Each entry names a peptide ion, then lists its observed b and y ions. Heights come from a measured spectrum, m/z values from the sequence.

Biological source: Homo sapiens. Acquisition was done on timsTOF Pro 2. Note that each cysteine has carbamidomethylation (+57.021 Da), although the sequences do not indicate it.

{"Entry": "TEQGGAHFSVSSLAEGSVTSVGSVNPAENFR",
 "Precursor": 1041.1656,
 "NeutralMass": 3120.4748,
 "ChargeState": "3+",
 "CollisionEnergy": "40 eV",
 "ms2": [[322.187,32,"y2+"],[436.230,27,"y3+"],[517.257,25,"y9++"],[565.273,40,"y4+"],[595.302,20,"y11++"],[636.310,22,"y5+"],[638.818,64,"y12++"],[651.310,43,"b13++"],[686.828,64,"b14++"],[689.341,59,"y13++"],[733.363,49,"y6+"],[751.350,36,"b15++"],[810.902,53,"y16++"],[823.376,26,"b17++"],[828.363,33,"b8+"],[847.406,100,"y7+"],[872.910,43,"b18++"],[875.424,45,"y17++"],[923.434,45,"b19++"],[946.474,100,"y8+"],[966.950,62,"b20++"],[967.484,49,"y19++"],[1014.464,46,"b10+"],[1016.485,32,"b21++"],[1033.506,35,"y9+"],[1044.995,93,"b22++"],[1054.516,25,"y21++"],[1088.511,25,"b23++"],[1090.528,93,"y10+"],[1101.496,28,"b11+"],[1138.046,33,"b24++"],[1188.528,12,"b12+"],[1189.596,58,"y11+"],[1195.067,40,"b25++"],[1276.628,23,"y12+"],[1279.112,22,"b27++"],[1301.612,29,"b13+"],[1343.633,34,"b28++"],[1353.660,18,"y27++"],[1372.649,10,"b14+"],[1377.676,21,"y13+"],[1382.170,5,"y28++"],[1400.655,46,"b29++"],[1474.189,37,"b30++"],[1476.744,20,"y14+"],[1501.692,33,"b15+"],[1558.713,5,"b16+"],[1620.798,47,"y16+"],[1645.745,6,"b17+"]]}

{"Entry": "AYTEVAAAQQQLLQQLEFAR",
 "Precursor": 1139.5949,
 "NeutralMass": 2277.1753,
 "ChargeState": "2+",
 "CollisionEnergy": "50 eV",
 "ms2": [[246.156,56,"y2+"],[393.224,30,"y3+"],[465.198,60,"b4+"],[522.267,77,"y4+"],[564.266,44,"b5+"],[635.304,57,"b6+"],[635.351,61,"y5+"],[706.341,100,"b7+"],[763.410,33,"y6+"],[777.378,55,"b8+"],[891.468,27,"y7+"],[905.436,30,"b9+"],[1004.552,36,"y8+"],[1033.495,46,"b10+"],[1117.636,33,"y9+"],[1161.553,25,"b11+"],[1245.695,42,"y10+"],[1274.638,49,"b12+"],[1373.754,30,"y11+"],[1387.722,5,"b13+"],[1501.812,32,"y12+"],[1572.849,49,"y13+"],[1643.839,13,"b15+"],[1643.886,40,"y14+"]]}

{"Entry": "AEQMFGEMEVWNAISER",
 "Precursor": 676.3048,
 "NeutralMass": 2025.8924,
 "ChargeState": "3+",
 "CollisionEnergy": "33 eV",
 "ms2": [[391.194,92,"y3+"],[504.278,100,"y4+"],[575.315,84,"y5+"],[689.358,81,"y6+"],[875.437,59,"y7+"]]}